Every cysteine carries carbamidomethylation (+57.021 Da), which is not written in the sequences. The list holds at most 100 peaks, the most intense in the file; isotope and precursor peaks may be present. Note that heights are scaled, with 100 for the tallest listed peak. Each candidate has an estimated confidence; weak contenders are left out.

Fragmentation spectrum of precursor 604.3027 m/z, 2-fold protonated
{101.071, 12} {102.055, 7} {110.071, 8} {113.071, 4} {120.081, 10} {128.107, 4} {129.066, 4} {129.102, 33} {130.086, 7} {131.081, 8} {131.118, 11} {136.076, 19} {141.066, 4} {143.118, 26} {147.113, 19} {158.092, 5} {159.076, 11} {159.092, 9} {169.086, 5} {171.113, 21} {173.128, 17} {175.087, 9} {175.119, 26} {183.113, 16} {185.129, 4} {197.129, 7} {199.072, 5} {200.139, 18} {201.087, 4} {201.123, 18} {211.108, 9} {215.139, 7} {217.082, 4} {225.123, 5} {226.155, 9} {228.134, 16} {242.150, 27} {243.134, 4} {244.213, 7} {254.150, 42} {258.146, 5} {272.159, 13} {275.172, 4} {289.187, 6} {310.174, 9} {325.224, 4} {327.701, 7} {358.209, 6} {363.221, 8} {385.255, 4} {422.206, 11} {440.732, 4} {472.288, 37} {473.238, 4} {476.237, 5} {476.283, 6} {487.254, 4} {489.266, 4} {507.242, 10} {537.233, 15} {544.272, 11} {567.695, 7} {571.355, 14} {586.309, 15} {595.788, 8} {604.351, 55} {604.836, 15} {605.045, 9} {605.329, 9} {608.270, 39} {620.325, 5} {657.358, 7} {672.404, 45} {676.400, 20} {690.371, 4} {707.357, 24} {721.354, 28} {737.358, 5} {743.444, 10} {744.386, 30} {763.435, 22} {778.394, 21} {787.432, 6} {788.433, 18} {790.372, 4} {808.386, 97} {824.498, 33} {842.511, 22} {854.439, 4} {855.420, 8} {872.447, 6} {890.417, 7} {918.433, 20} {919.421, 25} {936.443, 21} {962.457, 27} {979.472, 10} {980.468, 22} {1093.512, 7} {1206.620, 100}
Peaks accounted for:
147.113: y1
275.172: y2
422.206: y3
537.233: y4
608.270: y5
721.354: y6
808.386: y7
936.443: y8
159.076: b2
272.159: b3
487.254: b5
129.102: y1-H2O
130.086: y1-NH3
258.146: y2-NH3
358.209: y3-CH4SO
473.238: y4-CH4SO
544.272: y5-CH4SO
657.358: y6-CH4SO
744.386: y7-CH4SO
790.372: y7-H2O
872.447: y8-CH4SO
918.433: y8-H2O
919.421: y8-NH3
141.066: b2-H2O
254.150: b3-H2O
131.081: a2
595.788: p-NH3^2
101.071: Imm-Q
Rank 1: GTLQSLADM(+15.99)QK - 99%
Elemental formula: C49H86N14O19S | Calculated monoisotopic mass: 1206.5914 Da | Mass error: -0.5 ppm | Share of listed intensity explained: 33%

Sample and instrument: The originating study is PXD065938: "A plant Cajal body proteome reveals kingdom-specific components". organism=Nicotiana benthamiana. Conditions of this sample: material: leaf nuclear fractions and isolated Cajal bodies; extract: fluorescence-activated sorted nuclei and particles, crosslink reversed; method: label-free, Orbitrap Exploris 480, top20 HCD; pooled peak list. Protein digestion was performed with trypsin. These are deconvoluted peaks, so an ion of higher charge, the precursor included, can appear at its 1+ m/z.